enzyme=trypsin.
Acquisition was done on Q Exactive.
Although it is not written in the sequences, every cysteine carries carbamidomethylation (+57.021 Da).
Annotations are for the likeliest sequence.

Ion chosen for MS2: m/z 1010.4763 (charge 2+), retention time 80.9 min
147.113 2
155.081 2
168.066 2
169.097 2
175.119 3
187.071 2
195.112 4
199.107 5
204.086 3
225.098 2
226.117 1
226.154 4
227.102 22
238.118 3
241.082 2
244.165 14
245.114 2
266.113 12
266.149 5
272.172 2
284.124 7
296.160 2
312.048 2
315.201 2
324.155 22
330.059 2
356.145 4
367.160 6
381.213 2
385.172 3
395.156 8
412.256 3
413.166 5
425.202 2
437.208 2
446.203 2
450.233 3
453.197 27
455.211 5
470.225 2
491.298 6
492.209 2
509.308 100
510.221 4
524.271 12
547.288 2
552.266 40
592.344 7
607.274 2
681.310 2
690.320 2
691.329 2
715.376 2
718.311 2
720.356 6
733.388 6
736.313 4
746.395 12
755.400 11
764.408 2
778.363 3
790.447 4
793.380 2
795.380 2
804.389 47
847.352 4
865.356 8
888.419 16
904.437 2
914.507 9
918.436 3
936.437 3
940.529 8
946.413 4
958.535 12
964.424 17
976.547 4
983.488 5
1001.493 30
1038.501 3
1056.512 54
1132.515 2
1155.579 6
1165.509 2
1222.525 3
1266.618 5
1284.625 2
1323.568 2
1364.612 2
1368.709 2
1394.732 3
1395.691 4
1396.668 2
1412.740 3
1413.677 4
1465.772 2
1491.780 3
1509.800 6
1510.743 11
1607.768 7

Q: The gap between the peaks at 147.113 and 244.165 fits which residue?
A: The peaks are 97.052 apart, matching proline (P) with residue mass 97.053.

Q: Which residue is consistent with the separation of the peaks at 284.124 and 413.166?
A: Subtraction gives 129.042, which matches the residue mass of glutamate (E) (129.043).

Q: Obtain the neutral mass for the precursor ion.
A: 2018.938 Da, which is the difference m/z − 1.00728 multiplied by 2.

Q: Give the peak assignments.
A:
147.113,y1 +K
244.165,y2 +P
315.201,y3 +A
412.256,y4 +P
509.308,y5 +P
690.320,y6 +T[+79.9663]
888.419,y8 +PT
1056.512,y10 +PA
1155.579,y11 +V
1284.625,y12 +E
1607.768,y15 +PPE
804.389,y15^2+
187.071,b2 +EG
284.124,b3 +P
413.166,b4 +E
510.221,b5 +P
607.274,b6 +P
736.313,b7 +E
865.356,b8 +E
964.424,b9 +V
1132.515,b11 +PA
226.154,y2-H2O
592.344,y6-H3PO4
790.447,y8-H3PO4
958.535,y10-H3PO4
1038.501,y10-H2O
1266.618,y12-H2O
1412.740,y14-H3PO4
1509.800,y15-H3PO4
755.400,y15-H3PO4^2+
795.380,y15-H2O^2+
266.113,b3-H2O
395.156,b4-H2O
492.209,b5-H2O
847.352,b8-H2O
946.413,b9-H2O
385.172,a4
155.081,internal GP
169.097,internal PA
195.112,internal PP
199.107,internal PT
227.102,internal PE
266.149,internal PAP
324.155,internal PEP
356.145,internal PEE
453.197,internal EPPE
455.211,internal PEEV
552.266,internal PPEEV

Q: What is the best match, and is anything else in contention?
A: EGPEPPEEVPAPTT[+79.9663]PPAPK, probability 0.90

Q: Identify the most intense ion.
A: m/z 509.308 represents y5, namely the last 5 residues (PPAPK), charge 1+.